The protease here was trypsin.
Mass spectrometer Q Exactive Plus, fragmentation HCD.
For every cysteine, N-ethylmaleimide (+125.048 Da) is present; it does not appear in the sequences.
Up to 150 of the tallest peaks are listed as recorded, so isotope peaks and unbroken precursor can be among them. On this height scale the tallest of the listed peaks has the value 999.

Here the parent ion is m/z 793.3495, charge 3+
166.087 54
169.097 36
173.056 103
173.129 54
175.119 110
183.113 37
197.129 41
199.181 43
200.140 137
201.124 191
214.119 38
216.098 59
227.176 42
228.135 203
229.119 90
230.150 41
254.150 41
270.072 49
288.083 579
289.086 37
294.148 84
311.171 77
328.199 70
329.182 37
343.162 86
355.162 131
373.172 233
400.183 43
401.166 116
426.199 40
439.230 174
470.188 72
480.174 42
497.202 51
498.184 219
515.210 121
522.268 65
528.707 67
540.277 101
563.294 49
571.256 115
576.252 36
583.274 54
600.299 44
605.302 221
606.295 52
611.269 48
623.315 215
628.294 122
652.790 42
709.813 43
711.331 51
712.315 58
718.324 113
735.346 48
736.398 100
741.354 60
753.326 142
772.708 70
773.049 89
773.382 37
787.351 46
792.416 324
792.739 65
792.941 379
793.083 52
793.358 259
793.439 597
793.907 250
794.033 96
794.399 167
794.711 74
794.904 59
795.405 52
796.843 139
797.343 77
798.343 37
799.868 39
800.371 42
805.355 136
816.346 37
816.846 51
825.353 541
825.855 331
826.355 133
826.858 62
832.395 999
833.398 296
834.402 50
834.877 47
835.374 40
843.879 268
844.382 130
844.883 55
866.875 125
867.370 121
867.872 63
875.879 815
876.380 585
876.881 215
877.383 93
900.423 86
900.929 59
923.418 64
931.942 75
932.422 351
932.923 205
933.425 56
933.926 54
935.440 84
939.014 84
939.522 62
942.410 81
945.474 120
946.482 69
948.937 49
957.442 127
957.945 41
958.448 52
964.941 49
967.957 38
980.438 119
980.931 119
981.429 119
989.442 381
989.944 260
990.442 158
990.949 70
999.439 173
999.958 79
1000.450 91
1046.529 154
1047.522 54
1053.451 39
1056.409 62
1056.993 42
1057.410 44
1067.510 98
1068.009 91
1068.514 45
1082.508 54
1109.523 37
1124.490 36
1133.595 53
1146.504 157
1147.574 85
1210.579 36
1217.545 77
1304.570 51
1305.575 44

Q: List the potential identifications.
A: GDDINLTGSSNSAFGHSFGGYM[+15.9949]K
Reliability: 99%

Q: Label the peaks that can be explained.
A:
173.056 b2
200.140 internal-IN-CO
201.124 internal-DI-CO
228.135 internal-IN
229.119 internal-DI
230.150 y2-CH4SO
270.072 b3-H2O
288.083 b3
289.086 b3 iso1
294.148 y2
311.171 internal-NLT-H2O
329.182 internal-NLT
343.162 internal-DIN
373.172 a4
401.166 b4
497.202 b5-H2O
498.184 b5-NH3
515.210 b5
571.256 y5
600.299 a6
611.269 b6-NH3
628.294 b6
652.790 y12++
709.813 y13++
711.331 b7-H2O
712.315 b7-NH3
718.324 y6
741.354 y7-CH4SO
753.326 y14++
787.351 b16++
793.358 y16-CH4SO++
796.843 y15++
797.343 y15++ iso1
805.355 y7
816.346 y16-H2O++
816.846 y16-NH3++
825.353 y16++
825.855 y16++ iso1
826.355 y16++ iso2
826.858 y16++ iso3
843.879 y17-CH4SO++
844.382 y17-CH4SO++ iso1
844.883 y17-CH4SO++ iso2
866.875 y17-H2O++
867.370 y17-H2O++ iso1
867.872 y17-H2O++ iso2
875.879 y17++
876.380 y17++ iso1
876.881 y17++ iso2
877.383 y17++ iso3
900.423 y18-CH4SO++
900.929 y18-CH4SO++ iso1
923.418 y18-H2O++
932.422 y18++
932.923 y18++ iso1
933.425 y18++ iso2
933.926 y18++ iso3
935.440 y9-CH4SO
942.410 y8
957.442 y19-CH4SO++
957.945 y19-CH4SO++ iso1
958.448 y19-CH4SO++ iso2
980.438 y19-H2O++
989.442 y19++
989.944 y19++ iso1
990.442 y19++ iso2
990.949 y19++ iso3
999.439 y9
1000.450 y9 iso1
1082.508 y10-CH4SO
1146.504 y10
1217.545 y11
1304.570 y12
1305.575 y12 iso1

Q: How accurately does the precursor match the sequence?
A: Theory gives m/z 793.3500; the error is then -0.6 ppm.

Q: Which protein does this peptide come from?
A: Cleavage and polyadenylation specificity factor subunit 1 (Cpsf160, Q9V726), residues 717 to 739.

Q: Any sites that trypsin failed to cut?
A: None were missed.